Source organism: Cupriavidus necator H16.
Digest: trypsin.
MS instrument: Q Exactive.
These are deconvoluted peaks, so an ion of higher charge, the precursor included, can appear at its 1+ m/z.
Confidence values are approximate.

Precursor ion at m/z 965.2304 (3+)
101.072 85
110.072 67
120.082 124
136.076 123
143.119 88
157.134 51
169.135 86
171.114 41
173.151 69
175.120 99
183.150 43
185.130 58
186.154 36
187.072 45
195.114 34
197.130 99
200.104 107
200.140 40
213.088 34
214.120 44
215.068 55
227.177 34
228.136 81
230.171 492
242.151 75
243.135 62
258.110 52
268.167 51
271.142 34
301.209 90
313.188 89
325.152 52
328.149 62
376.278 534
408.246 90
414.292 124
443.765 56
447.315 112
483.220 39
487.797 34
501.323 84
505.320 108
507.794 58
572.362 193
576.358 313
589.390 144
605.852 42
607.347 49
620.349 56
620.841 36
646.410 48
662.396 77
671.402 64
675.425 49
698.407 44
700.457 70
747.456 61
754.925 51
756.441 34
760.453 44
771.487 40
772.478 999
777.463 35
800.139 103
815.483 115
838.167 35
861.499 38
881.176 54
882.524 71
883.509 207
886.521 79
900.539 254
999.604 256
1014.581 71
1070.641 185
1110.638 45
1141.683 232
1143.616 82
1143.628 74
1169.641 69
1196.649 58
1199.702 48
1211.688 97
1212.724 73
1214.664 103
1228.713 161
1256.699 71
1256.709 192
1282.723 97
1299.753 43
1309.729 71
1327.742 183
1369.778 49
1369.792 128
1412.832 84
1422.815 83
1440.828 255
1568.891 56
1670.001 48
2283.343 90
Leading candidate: ALSAK[TMT6plex]DAQELLAIQAAAVQPVAEK[TMT6plex] - 99%
Modifications: a TMT 6/10/11-plex tag on K5 and a TMT 6/10/11-plex tag on K24
Elemental formula: C123[13C]8H223N31[15N]2O39
From protein: Phasin (phaP1, Q0KBV4)
Location: 55-78
Precursor neutral mass: 2892.669 Da
Order not shown by the fragments: A1-L2, S3-K5
Identified fragments: y5 (772.478) | y1 (376.278) | cleaved tag (230.171) | y3 (576.358) | y7 (999.604) | b12 (1440.828) | y6 (900.539) | y9 (1141.683) | y6-17 (883.509) | b10 (1256.709) | y8 (1070.641) | a10 (1228.713) | b11 (1369.792) | b6 (815.483) | y2 (505.320) | int(AQ) (200.104) | int(PV) (197.130) | b6(2+) (408.246) | int(AIQ) (313.188) | int(AV-28) (143.119) | int(PV-28) (169.135) | immonium Q (101.072) | a12 (1412.832) | b12-18 (1422.815) | b9 (1143.616) | int(VQ) (228.136) | b7 (886.521) | int(IQ) (242.151) | y10 (1212.724) | b8 (1014.581) | y6-18 (882.524) | b5 (700.457) | int(EL) (243.135) | b8(2+) (507.794) | b2 (185.130) | b7(2+) (443.765) | b10-17(2+) (620.349) | int(QE) (258.110) | a2 (157.134) | int(PVA) (268.167) | y4 (675.425) | int(DA) (187.072) | int(AAA) (214.120) | int(AV) (171.114) | int(VQ-28) (200.140) | b13(2+) (777.463) | int(QAA) (271.142) | int(LL) (227.177)